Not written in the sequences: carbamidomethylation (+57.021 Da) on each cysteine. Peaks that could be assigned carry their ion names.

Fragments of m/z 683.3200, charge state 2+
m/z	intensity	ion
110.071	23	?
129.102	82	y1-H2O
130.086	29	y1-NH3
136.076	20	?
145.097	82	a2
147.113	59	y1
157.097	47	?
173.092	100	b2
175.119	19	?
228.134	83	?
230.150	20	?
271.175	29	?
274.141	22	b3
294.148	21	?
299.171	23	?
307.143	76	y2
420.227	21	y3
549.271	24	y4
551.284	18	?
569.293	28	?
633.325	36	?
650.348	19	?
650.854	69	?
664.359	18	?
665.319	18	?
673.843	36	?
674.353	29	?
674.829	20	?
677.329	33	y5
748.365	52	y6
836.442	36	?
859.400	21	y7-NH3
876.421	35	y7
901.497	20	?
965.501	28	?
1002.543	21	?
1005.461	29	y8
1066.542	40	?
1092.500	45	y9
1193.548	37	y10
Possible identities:
1. TATSEQAQEICK, probability 0.99
Chemical formula: C54H92N16O23S
Calculated mass: 1364.6242 Da
Mass error: +0.9 ppm
Intensity explained: 51%
Bonds covered: 10 of 11
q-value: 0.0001
Order not fixed by the main ion series: T1-A2
Likely co-fragmented peptide: VGAATETALKEM[+15.9949]K/2 at m/z 682.86, with b2 157.10; b3 228.13; y2 294.15; b4 299.17; y4 551.28; y8 965.50; y9 1066.54

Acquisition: Proteolysis was carried out with trypsin.